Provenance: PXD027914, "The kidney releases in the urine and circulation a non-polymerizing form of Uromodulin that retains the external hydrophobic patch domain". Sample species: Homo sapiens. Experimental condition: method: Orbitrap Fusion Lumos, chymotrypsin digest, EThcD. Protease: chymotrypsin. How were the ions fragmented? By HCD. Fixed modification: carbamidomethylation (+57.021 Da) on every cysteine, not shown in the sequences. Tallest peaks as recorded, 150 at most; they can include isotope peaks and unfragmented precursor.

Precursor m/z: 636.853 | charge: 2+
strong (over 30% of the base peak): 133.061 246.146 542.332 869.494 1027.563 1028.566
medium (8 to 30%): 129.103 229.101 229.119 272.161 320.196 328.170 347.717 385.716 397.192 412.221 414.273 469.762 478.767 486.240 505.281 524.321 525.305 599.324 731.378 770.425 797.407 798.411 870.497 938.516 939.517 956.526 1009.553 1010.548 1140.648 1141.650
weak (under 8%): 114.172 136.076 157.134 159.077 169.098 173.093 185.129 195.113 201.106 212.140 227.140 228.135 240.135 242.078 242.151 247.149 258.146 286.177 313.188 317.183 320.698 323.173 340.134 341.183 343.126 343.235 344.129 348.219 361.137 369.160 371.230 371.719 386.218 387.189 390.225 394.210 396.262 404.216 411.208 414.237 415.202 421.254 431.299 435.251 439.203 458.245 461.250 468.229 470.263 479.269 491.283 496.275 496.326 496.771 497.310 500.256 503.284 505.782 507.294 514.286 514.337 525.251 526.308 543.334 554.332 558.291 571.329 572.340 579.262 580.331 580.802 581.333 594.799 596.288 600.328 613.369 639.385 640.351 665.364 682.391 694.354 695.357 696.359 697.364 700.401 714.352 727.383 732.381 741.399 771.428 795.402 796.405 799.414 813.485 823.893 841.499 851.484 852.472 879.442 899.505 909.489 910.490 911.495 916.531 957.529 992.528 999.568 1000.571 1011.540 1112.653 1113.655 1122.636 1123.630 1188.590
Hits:
  KTALQPMVSALN (confidence 0.99)
PTMs: none | Formula: C55H97N15O17S | Intensity explained: 76% | Bonds covered: 8 of 11 | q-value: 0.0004 | Source protein: Uromodulin (UMOD, P07911) | Position in protein: 436-447 | Taxon: Homo sapiens | Termini: one end was not made by the enzyme
Interpreted peaks: 133.061: y1; 157.134: int. AL-CO; 159.077: int. SA; 173.093: int. TA; 185.129: int. AL; 201.106: int. PM-CO; 212.140: b2-H2O; 228.135: y2-H2O; 229.101: int. PM; 229.119: y2-NH3; 240.135: int. VSA-H2O; 242.151: int. LQ; 246.146: y2; 247.149: y2 iso1; 258.146: int. VSA; 272.161: int. SAL; 286.177: int. TAL; 313.188: int. ALQ; 317.183: y3; 320.196: b6++; 320.698: b6++ iso1; 328.170: int. PMV; 371.230: int. VSAL; 385.716: b7++; 386.218: b7++ iso1; 387.189: y4-NH3; 396.262: b4-H2O; 404.216: y4; 414.237: int. TALQ; 414.273: b4; 415.202: int. PMVS; 435.251: b8++; 469.762: b9-H2O++; 470.263: b9-H2O++ iso1; 478.767: b9++; 479.269: b9++ iso1; 486.240: int. PMVSA; 503.284: y5; 505.281: b10-H2O++; 505.782: b10-H2O++ iso1; 514.286: b10++; 514.337: a5; 524.321: b5-H2O; 525.305: b5-NH3; 526.308: b5-NH3 iso1; 542.332: b5; 543.334: b5 iso1; 599.324: int. PMVSAL; 600.328: int. PMVSAL iso1; 639.385: b6; 714.352: y7-NH3; 731.378: y7; 732.381: y7 iso1; 770.425: b7; 771.428: b7 iso1; 841.499: a8; 851.484: b8-H2O; 852.472: b8-NH3; 869.494: b8; 870.497: b8 iso1; 938.516: b9-H2O; 939.517: b9-H2O iso1; 956.526: b9; 957.529: b9 iso1; 999.568: a10; 1000.571: a10 iso1; 1009.553: b10-H2O; 1010.548: b10-H2O iso1; 1027.563: b10; 1028.566: b10 iso1; 1112.653: a11; 1113.655: a11 iso1; 1122.636: b11-H2O; 1123.630: b11-H2O iso1; 1140.648: b11; 1141.650: b11 iso1